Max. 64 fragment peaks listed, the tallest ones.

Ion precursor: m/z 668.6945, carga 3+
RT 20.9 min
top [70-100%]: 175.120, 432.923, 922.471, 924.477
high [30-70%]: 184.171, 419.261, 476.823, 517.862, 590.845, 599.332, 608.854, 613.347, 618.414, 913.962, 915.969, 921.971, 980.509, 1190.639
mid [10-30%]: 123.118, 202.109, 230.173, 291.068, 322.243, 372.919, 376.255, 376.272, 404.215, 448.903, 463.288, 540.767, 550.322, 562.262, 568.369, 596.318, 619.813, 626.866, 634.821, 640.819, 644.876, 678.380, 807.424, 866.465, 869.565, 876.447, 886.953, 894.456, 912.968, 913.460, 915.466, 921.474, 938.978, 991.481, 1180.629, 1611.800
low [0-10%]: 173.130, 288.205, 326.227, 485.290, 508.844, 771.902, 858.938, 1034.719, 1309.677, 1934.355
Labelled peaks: 175.12: y1 | 613.35: y5 | 980.51: y8-NH3 | 599.33: y10^2+ | 1180.63: y10-NH3 | 894.46: b6 | 866.47: y7-NH3 | 550.32: b3 | 807.42: b5 | 678.38: b4 | 463.29: b2 | 376.26: b1 | 876.45: b6-H2O | 596.32: y5-NH3 | 1611.80: y14-NH3 | 858.94: b13^2+ | 1309.68: y11-NH3 | 288.21: y2
Putative peptide: (tmtpro)-ASSQESINNRPNNLR, 0.99
Modified residues: a TMTpro tag on the N-terminus
Molecular formula: C75[13C]7H139N27[15N]2O29
Bonds covered: 9 of 14
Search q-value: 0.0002
Organism: Mus musculus
Precursor neutral mass: 2003.062 Da
Residues whose order the peaks leave open: I7-R10, P11-N13

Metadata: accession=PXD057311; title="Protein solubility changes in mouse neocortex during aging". The sample was taken from Mus musculus. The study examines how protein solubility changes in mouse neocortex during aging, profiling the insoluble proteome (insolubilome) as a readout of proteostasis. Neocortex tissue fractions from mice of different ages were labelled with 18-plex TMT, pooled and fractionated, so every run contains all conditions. Recorded for this sample: run type: fraction series; material: neocortex; fraction: basic pH fraction 42. The peptides come from proteins digested with trypsin. Instrument = Orbitrap Exploris 480; fragmentation = HCD.